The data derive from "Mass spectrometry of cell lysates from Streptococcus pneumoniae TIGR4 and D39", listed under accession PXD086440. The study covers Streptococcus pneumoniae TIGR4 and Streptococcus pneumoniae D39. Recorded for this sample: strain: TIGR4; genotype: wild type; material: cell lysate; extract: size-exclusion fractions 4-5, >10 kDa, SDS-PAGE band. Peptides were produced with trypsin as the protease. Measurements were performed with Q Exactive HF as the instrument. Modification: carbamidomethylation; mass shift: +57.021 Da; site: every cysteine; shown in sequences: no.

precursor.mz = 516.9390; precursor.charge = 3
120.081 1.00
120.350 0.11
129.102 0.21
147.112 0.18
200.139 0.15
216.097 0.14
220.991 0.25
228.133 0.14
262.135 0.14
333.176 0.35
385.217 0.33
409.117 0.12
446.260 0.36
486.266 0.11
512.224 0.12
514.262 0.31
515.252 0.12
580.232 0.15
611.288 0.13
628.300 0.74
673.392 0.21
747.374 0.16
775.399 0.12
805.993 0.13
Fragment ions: y1 at 147.112 | y2 at 262.135 | y3 at 333.176 | y4 at 446.260 | y6 at 673.392 | b3 at 385.217 | b4 at 514.262 | b5 at 628.300 | y1-18 at 129.102 | b5-17 at 611.288 | a4 at 486.266 | int NI-28 at 200.139 | int TN at 216.097 | int NI at 228.133 | Imm-F at 120.081
Peptide call: RDLENFTNIIADK
Estimated confidence: 0.99
Modifications: none | Molecular formula: C67H109N19O23 | Precursor error: +0.5 ppm | Explained intensity: 78% | Backbone bonds with an ion: 8 of 12 | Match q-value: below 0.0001 | Organism: Streptococcus pneumoniae